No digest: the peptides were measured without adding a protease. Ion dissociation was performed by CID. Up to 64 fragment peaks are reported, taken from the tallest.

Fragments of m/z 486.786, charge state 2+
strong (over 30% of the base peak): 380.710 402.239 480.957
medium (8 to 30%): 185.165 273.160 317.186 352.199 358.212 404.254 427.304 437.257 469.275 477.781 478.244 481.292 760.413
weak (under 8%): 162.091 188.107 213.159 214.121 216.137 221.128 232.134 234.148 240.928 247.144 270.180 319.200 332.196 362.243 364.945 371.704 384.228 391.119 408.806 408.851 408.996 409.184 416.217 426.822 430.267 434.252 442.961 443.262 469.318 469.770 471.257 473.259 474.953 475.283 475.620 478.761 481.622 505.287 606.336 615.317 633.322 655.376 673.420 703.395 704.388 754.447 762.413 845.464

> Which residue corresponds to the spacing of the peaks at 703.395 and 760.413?
gap=57.018; residue=glycine (G); residue mass=57.021

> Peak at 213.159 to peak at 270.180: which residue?
The residue mass of glycine (G) is 57.021, which matches the gap of 57.021.

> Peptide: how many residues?
9 residues long.

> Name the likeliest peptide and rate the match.
* VLGPTAMRK | 0.99

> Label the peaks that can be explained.
185.17,a2
213.16,b2
270.18,b3
352.20,y6 2+
371.70,y7-H2O 2+
380.71,y7 2+
434.25,y3
437.26,y8 2+
477.78,p-H2O 2+
505.29,y4
606.34,y5
703.40,y6
760.41,y7

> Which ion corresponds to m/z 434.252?
Identity of m/z 434.252: y3 - the last 3 residues (MRK), charge 1+.

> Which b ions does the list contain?
b2 and b3.